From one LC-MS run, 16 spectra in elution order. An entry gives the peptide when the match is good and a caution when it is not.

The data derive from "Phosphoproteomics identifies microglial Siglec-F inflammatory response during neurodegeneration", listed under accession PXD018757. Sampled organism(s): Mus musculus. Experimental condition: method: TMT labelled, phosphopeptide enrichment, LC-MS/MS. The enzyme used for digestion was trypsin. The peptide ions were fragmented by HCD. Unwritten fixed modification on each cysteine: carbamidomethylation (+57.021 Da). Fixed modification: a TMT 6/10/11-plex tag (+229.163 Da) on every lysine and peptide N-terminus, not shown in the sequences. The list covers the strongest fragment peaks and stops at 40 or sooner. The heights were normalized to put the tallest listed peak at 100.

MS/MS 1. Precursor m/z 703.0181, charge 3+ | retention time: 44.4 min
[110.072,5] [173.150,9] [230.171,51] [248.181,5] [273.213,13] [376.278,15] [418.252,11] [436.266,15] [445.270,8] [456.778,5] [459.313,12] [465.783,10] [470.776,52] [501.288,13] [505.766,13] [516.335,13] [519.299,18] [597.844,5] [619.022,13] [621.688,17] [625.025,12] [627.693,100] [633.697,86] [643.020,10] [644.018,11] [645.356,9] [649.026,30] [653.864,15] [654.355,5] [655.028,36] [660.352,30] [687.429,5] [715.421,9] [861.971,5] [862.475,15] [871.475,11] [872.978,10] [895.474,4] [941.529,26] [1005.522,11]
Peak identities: 376.278 -> y1, 418.252 -> b2, 519.299 -> b3, 715.421 -> b5, 436.266 -> b6²⁺, 459.313 -> y2-CH4SO, 1005.522 -> y8-CH4SO, 501.288 -> b3-H2O, 470.776 -> b7-H3PO4²⁺, 687.429 -> a5, 230.171 -> whole tag
ID: TSTPVRS[Phospho]PGGSTM[Oxidation]M[Oxidation]K
P(correct): 80%
Alternatives: TSTPVRSPGGS[Phospho]TM[Oxidation]M[Oxidation]K 5%
From protein: Paralemmin-1 (Palm, Q9Z0P4)
Position in protein: 151-165
Protein's organism: Mus musculus

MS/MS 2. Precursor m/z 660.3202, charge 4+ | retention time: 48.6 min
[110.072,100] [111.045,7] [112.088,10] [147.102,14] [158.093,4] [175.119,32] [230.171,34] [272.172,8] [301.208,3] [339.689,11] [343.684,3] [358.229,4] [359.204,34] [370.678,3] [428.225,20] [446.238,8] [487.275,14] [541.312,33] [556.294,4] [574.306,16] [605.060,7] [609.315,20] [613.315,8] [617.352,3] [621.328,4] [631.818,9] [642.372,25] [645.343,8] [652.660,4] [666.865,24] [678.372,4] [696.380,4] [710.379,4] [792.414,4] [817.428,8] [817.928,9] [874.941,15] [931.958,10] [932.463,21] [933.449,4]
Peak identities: 175.119 -> y1, 359.204 -> y3, 301.208 -> b1, 358.229 -> b2, 487.275 -> b3, 574.306 -> b4, 645.343 -> b5, 666.865 -> b9²⁺, 710.379 -> b10²⁺, 817.428 -> b12²⁺, 874.941 -> b13²⁺, 931.958 -> b14²⁺, 158.093 -> y1-NH3, 428.225 -> y4-H3PO4, 541.312 -> y5-H3PO4, 678.372 -> y6-H3PO4, 339.689 -> y6-H3PO4²⁺, 792.414 -> y7-H3PO4, 556.294 -> b4-H2O, 617.352 -> a5, 110.072 -> H immonium, 112.088 -> R-NH3 immonium, 230.171 -> whole tag, 817.928 -> b12²⁺+i, 932.463 -> b14²⁺+i
ID: AGESANTKDSVDDNHLS[Phospho]PSR
P(correct): 98%
Calculated mass: 2637.2437 Da
Explained intensity: 77%
From protein: Potassium voltage-gated channel subfamily B member 2 (Kcnb2, A6H8H5)
Position in protein: 472-491
Protein's organism: Mus musculus

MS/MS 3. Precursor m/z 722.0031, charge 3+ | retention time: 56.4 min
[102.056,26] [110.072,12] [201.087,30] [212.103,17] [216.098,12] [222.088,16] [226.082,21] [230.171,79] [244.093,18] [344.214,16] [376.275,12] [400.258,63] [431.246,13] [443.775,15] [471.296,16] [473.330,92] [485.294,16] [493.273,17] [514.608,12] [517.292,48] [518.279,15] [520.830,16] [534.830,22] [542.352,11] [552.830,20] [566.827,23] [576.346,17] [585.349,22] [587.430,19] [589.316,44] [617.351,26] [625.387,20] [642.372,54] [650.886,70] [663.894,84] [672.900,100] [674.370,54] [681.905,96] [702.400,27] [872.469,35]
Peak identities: 587.430 -> b1, 400.258 -> b3²⁺, 443.775 -> b4²⁺, 517.292 -> b5²⁺, 566.827 -> b6²⁺, 617.351 -> b7²⁺, 674.370 -> b8²⁺, 201.087 -> y2-H2O, 102.056 -> E immonium, 230.171 -> whole tag
ID: KPDSM[Oxidation]VTNSS[Phospho]TENEA
P(correct): 45%
Alternatives: KPDSM[Oxidation]VTNSST[Phospho]ENEA 35%; KPDSM[Oxidation]VTNS[Phospho]STENEA 20%
From protein: Cytoplasmic dynein 1 light intermediate chain 2 (Dync1li2, Q6PDL0)
Position in protein: 478-492
Protein's organism: Mus musculus

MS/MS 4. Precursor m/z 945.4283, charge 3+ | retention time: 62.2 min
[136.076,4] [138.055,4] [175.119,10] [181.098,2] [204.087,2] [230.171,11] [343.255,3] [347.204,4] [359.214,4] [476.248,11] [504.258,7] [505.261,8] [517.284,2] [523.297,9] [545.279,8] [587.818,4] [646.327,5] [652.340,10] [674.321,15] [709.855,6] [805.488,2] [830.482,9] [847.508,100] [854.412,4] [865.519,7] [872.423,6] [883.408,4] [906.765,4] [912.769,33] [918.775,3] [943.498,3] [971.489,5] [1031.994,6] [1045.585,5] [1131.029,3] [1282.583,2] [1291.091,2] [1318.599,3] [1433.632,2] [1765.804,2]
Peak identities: 175.119 -> y1, 347.204 -> y3, 476.248 -> y4, 1045.585 -> y7, 523.297 -> y7²⁺, 587.818 -> y8²⁺, 652.340 -> y9²⁺, 709.855 -> y10²⁺, 359.214 -> b1, 545.279 -> b3, 674.321 -> b4, 872.423 -> b6, 971.489 -> b7, 1765.804 -> y13-H3PO4, 883.408 -> y13-H3PO4²⁺, 1031.994 -> y16-H3PO4²⁺, 854.412 -> b6-H2O, 1318.599 -> b10-H3PO4, 1433.632 -> b11-H3PO4, 1131.029 -> b16-H3PO4²⁺, 517.284 -> a3, 646.327 -> a4, 943.498 -> a7, 912.769 -> precursor-H3PO4³⁺, 136.076 -> Y immonium, 230.171 -> whole tag
ID: EGEEPTVYS[Phospho]DDEEPKDETAR
P(correct): 99%
Calculated mass: 2833.2585 Da
Explained intensity: 53%
From protein: Membrane-associated progesterone receptor component 1 (Pgrmc1, O55022)
Position in protein: 173-192
Protein's organism: Mus musculus

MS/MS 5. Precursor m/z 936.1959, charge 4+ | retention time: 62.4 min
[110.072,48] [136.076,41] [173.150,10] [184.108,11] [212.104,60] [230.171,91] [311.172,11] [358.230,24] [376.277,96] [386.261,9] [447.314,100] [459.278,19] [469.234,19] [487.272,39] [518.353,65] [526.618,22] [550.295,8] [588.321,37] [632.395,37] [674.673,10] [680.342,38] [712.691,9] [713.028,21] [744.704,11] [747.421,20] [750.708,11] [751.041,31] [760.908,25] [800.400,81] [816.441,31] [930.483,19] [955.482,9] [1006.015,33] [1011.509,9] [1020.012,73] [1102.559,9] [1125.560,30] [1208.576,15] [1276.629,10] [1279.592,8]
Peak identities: 376.277 -> y1, 447.314 -> y2, 518.353 -> y3, 632.395 -> y4, 747.421 -> y5, 358.230 -> b1, 487.272 -> b2, 588.321 -> b3, 800.400 -> b5, 469.234 -> b6²⁺, 760.908 -> b9²⁺, 526.618 -> b10³⁺, 550.295 -> b11³⁺, 955.482 -> b14²⁺, 1020.012 -> b15²⁺, 680.342 -> b15³⁺, 712.691 -> b16³⁺, 1125.560 -> b17²⁺, 750.708 -> b17³⁺, 816.441 -> y6-H3PO4, 930.483 -> y7-H3PO4, 1208.576 -> y9-H3PO4, 459.278 -> a2, 184.108 -> internal PN-CO, 212.104 -> internal PN, 311.172 -> internal PNV, 110.072 -> H immonium, 136.076 -> Y immonium, 230.171 -> whole tag, 713.028 -> b16³⁺+i
ID: QETPDHPKEGASSSEPNVSDYNS[Phospho]DNAAK
P(correct): 99%
Calculated mass: 3740.7412 Da
Explained intensity: 89%
From protein: Diacylglycerol kinase gamma (Dgkg, Q91WG7)
Position in protein: 85-112
Protein's organism: Mus musculus

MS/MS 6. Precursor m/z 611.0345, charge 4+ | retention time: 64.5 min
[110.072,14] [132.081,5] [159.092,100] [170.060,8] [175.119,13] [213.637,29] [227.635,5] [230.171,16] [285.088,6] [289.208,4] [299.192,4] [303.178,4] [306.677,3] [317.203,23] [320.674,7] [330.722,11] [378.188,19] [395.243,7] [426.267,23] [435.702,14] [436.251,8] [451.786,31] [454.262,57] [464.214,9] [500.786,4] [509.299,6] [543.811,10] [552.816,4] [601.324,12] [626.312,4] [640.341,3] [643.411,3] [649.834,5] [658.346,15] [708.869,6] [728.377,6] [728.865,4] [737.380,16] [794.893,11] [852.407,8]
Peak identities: 175.119 -> y1, 303.178 -> y3, 330.722 -> y4²⁺, 395.243 -> y5²⁺, 451.786 -> y6²⁺, 509.299 -> y7²⁺, 317.203 -> b1, 454.262 -> b2, 227.635 -> b2²⁺, 640.341 -> b3, 320.674 -> b3²⁺, 378.188 -> b4²⁺, 435.702 -> b5²⁺, 464.214 -> b6²⁺, 643.411 -> y4-NH3, 500.786 -> y7-NH3²⁺, 543.811 -> y8-H3PO4²⁺, 601.324 -> y9-H3PO4²⁺, 658.346 -> y10-H3PO4²⁺, 708.869 -> y11-H3PO4²⁺, 737.380 -> y12-H3PO4²⁺, 794.893 -> y13-H3PO4²⁺, 852.407 -> y14-H3PO4²⁺, 436.251 -> b2-H2O, 289.208 -> a1, 426.267 -> a2, 110.072 -> H immonium, 159.092 -> W immonium, 230.171 -> whole tag
ID: SHWDDGTNDS[Phospho]DLEKGAR
P(correct): 95%
Calculated mass: 2440.1062 Da
Explained intensity: 85%
From protein: Microtubule-associated protein 1A (Map1a, Q9QYR6)
Position in protein: 2073-2089
Protein's organism: Mus musculus

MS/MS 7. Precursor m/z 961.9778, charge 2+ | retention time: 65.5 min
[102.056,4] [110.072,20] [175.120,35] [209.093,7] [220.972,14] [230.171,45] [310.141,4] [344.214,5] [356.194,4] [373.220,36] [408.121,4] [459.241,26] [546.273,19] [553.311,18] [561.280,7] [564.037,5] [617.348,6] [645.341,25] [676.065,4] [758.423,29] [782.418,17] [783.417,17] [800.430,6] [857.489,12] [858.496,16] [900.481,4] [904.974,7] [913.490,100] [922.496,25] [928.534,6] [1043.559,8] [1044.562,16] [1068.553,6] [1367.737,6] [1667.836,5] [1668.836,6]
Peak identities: 175.120 -> y1, 373.220 -> y3, 344.214 -> b1, 459.241 -> b2, 546.273 -> b3, 645.341 -> b4, 758.423 -> b5, 857.489 -> b6, 928.534 -> b7, 1043.559 -> b8, 356.194 -> y3-NH3, 553.311 -> y5-H3PO4, 782.418 -> y7-H3PO4, 617.348 -> a4, 230.171 -> whole tag, 783.417 -> y7-H3PO4+i
ID: NDSVIVADQTPT[Phospho]PTR
P(correct): 85%
Alternatives: NDSVIVADQT[Phospho]PTPTR 15%
Calculated mass: 1921.9349 Da
Explained intensity: 54%

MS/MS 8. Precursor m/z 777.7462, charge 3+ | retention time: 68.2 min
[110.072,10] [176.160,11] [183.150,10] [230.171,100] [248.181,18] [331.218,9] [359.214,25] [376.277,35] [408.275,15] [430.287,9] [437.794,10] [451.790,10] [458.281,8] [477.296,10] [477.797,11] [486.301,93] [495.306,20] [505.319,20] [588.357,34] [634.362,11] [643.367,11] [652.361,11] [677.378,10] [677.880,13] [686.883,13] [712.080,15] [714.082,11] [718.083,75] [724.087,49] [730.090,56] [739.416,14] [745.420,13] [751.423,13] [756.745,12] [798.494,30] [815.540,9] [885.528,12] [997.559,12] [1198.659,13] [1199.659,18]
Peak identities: 376.277 -> y1, 505.319 -> y2, 652.361 -> y3, 359.214 -> b1, 458.281 -> b2, 815.540 -> b3, 408.275 -> b3²⁺, 451.790 -> b4²⁺, 588.357 -> y3-CH4SO, 798.494 -> y5-CH4SO, 885.528 -> y6-CH4SO, 1198.659 -> y9-CH4SO, 486.301 -> b5-H3PO4²⁺, 331.218 -> a1, 430.287 -> a2, 230.171 -> whole tag, 1199.659 -> y9-CH4SO+i
ID: EVKSS[Phospho]PSESPLM[Oxidation]EK
P(correct): 65%
Alternatives: EVKSSPSES[Phospho]PLM[Oxidation]EK 25%
From protein: Sodium-dependent phosphate transporter 1 (Slc20a1, Q61609)
Position in protein: 265-278
Protein's organism: Mus musculus

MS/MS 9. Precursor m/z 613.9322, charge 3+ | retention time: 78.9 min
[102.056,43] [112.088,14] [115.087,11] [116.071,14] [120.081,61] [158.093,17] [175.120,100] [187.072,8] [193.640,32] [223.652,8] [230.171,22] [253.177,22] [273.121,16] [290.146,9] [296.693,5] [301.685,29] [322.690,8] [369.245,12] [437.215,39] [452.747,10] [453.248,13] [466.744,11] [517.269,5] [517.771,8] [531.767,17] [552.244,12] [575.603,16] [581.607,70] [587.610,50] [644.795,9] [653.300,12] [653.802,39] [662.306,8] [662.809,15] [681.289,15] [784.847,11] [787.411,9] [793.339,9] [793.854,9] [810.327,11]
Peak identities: 175.120 -> y1, 290.146 -> y2, 437.215 -> y3, 552.244 -> y4, 681.289 -> y5, 810.327 -> y6, 193.640 -> b1²⁺, 158.093 -> y1-NH3, 273.121 -> y2-NH3, 301.685 -> b3-H3PO4²⁺, 466.744 -> b7-H3PO4²⁺, 653.300 -> b10-H3PO4²⁺, 187.072 -> internal GE, 102.056 -> E immonium, 112.088 -> R-NH3 immonium, 120.081 -> F immonium, 230.171 -> whole tag
ID: RFS[Phospho]SGGEEEDFDR
P(correct): 90%
Alternatives: RFSS[Phospho]GGEEEDFDR 5%
Calculated mass: 1838.7675 Da
Explained intensity: 54%
From protein: Actin-binding LIM protein 3 (Ablim3, Q69ZX8)
Position in protein: 500-512
Protein's organism: Mus musculus

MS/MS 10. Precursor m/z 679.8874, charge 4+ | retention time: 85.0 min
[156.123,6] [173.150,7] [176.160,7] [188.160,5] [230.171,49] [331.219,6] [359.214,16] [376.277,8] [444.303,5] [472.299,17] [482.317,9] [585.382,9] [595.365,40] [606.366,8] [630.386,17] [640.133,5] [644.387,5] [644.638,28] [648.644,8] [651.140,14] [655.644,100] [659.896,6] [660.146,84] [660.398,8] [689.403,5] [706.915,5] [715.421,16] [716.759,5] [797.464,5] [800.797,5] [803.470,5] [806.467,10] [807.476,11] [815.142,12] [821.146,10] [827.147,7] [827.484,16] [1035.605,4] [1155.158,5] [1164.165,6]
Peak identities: 376.277 -> y1, 606.366 -> y3, 482.317 -> y4²⁺, 595.365 -> y6²⁺, 359.214 -> b1, 472.299 -> b2, 585.382 -> b3, 630.386 -> b7²⁺, 715.421 -> b9-H3PO4²⁺, 331.219 -> a1, 444.303 -> a2, 230.171 -> whole tag
ID: ELITTKDTS[Phospho]PEKTEK
P(correct): 70%
Alternatives: ELITTKDT[Phospho]SPEKTEK 10%; ELIT[Phospho]TKDTSPEKTEK 10%; ELITT[Phospho]KDTSPEKTEK 5%
From protein: Microtubule-associated protein 2 (Map2, P20357)
Position in protein: 1005-1019
Protein's organism: Mus musculus

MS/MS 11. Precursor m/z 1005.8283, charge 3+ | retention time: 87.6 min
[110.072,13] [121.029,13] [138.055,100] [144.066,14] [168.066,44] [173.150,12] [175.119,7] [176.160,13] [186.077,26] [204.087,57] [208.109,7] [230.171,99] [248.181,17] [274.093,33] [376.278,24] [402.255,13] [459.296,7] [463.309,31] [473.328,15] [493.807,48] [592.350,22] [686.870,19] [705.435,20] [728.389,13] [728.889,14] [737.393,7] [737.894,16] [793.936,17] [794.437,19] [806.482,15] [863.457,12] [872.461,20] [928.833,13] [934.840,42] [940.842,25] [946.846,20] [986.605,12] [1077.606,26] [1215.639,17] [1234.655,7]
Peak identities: 376.278 -> y1, 463.309 -> y2, 592.350 -> y3, 705.435 -> y4, 806.482 -> y5, 1077.606 -> y8, 402.255 -> b2, 459.296 -> b5²⁺, 986.605 -> b6-H3PO4, 493.807 -> b6-H3PO4²⁺, 686.870 -> b9-H3PO4²⁺, 737.393 -> b10-H3PO4²⁺, 793.936 -> b11-H3PO4²⁺, 230.171 -> whole tag, 794.437 -> b11-H3PO4²⁺+i
ID: TAASKS[Phospho]PCETISS[Phospho]PSSTLESK
P(correct): 80%
Alternatives: TAASKS[Phospho]PCETIS[Phospho]SPSSTLESK 15%
From protein: Protein TANC1 (Tanc1, Q0VGY8)
Position in protein: 199-219
Protein's organism: Mus musculus

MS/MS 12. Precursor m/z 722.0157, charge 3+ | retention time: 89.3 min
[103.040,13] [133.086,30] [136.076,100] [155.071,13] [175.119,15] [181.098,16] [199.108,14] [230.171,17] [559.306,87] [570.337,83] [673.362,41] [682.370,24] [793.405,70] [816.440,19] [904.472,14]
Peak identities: 175.119 -> y1, 570.337 -> y5, 559.306 -> b3, 793.405 -> b5, 816.440 -> y7-H3PO4, 181.098 -> internal PT-H2O, 199.108 -> internal PT, 136.076 -> Y immonium, 230.171 -> whole tag
ID: NNTYAPTATSYT[Phospho]PNLAR
P(correct): 75%
Alternatives: NNTYAPTATSY[Phospho]TPNLAR 5%

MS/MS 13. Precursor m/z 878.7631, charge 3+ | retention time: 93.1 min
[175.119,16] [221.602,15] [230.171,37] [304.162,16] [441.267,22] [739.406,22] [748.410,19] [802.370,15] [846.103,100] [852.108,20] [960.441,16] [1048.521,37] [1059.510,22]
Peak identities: 175.119 -> y1, 304.162 -> y2, 802.370 -> y8, 960.441 -> y10, 1059.510 -> y11, 1048.521 -> y21²⁺, 441.267 -> b3-H3PO4, 739.406 -> b13-H3PO4²⁺, 846.103 -> precursor-H3PO4³⁺, 230.171 -> whole tag
ID: AAS[Phospho]PVRGAQLAEDVGTPTGGGEER
P(correct): 90%
Calculated mass: 2633.2649 Da
Explained intensity: 85%

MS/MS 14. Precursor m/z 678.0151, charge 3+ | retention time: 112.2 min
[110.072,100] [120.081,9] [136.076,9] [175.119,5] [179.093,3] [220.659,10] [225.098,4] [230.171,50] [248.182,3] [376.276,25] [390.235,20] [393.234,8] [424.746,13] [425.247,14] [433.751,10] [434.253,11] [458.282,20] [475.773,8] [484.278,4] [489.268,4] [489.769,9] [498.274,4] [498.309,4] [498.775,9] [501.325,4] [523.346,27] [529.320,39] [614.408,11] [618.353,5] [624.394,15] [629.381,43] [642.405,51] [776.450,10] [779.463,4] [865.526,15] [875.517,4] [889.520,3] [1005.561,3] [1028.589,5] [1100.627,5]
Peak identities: 376.276 -> y1, 523.346 -> y2, 624.394 -> y3, 458.282 -> b2, 529.320 -> b3, 642.405 -> b4, 779.463 -> b5, 390.235 -> b5²⁺, 424.746 -> b6-H3PO4²⁺, 489.268 -> b7-H3PO4²⁺, 501.325 -> a3, 614.408 -> a4, 110.072 -> H immonium, 120.081 -> F immonium, 230.171 -> whole tag, 425.247 -> b6-H3PO4²⁺+i
ID: LDAIHS[Phospho]EVSM[Oxidation]TFK
P(correct): 65%
Alternatives: LDAIHSEVS[Phospho]M[Oxidation]TFK 30%
From protein: Neuropeptide Y receptor type 2 (Npy2r, P97295)
Position in protein: 346-358
Protein's organism: Mus musculus

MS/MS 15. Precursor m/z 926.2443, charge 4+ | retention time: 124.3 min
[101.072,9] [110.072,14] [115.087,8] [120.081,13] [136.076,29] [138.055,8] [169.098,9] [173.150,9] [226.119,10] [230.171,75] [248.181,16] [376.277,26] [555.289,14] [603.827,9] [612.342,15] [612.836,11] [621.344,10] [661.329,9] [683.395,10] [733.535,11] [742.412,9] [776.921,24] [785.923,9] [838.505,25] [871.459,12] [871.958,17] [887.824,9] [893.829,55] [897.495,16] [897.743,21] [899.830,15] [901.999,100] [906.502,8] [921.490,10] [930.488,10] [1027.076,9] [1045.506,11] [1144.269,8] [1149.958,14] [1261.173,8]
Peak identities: 376.277 -> y1, 733.535 -> y2, 661.329 -> b9²⁺, 612.342 -> b9-H3PO4²⁺, 776.921 -> b12-H3PO4²⁺, 930.488 -> b15-H3PO4²⁺, 1045.506 -> b17-H3PO4²⁺, 101.072 -> Q immonium, 136.076 -> Y immonium, 230.171 -> whole tag
ID: LRPSRS[Phospho]AEDLTDGSYDDILNAEQLKK
P(correct): 30%
Alternatives: LRPS[Phospho]RSAEDLTDGSYDDILNAEQLKK 25%

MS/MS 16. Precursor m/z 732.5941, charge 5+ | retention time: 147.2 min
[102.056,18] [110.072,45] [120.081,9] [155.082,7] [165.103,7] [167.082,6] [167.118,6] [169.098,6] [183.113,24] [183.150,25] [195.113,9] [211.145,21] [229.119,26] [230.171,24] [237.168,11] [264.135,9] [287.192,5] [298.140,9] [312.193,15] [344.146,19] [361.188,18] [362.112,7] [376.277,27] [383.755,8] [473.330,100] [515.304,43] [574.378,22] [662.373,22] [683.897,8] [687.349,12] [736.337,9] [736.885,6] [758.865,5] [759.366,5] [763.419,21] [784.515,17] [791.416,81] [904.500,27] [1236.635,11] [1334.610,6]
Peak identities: 376.277 -> y1, 473.330 -> y2, 237.168 -> y2²⁺, 574.378 -> y3, 784.515 -> y5, 287.192 -> b1, 515.304 -> b3, 662.373 -> b4, 791.416 -> b5, 904.500 -> b6, 383.755 -> y5-H2O²⁺, 763.419 -> a5, 155.082 -> internal GP, 167.118 -> internal PP-CO, 169.098 -> internal PA, 183.150 -> internal IP-CO, 195.113 -> internal PP, 211.145 -> internal IP, 229.119 -> internal LD, 298.140 -> internal PAE, 312.193 -> internal TPL, 362.112 -> internal PPS[Phospho], 102.056 -> E immonium, 110.072 -> H immonium, 120.081 -> F immonium, 230.171 -> whole tag
ID: GLDFEIPPPS[Phospho]PPLNLHELSGPAEGTPLTPK
P(correct): 45%
Alternatives: GLDFEIPPPSPPLNLHELSGPAEGT[Phospho]PLTPK 35%; GLDFEIPPPSPPLNLHELS[Phospho]GPAEGTPLTPK 10%
From protein: SRC kinase signaling inhibitor 1 (Srcin1, Q9QWI6)
Position in protein: 924-953
Protein's organism: Mus musculus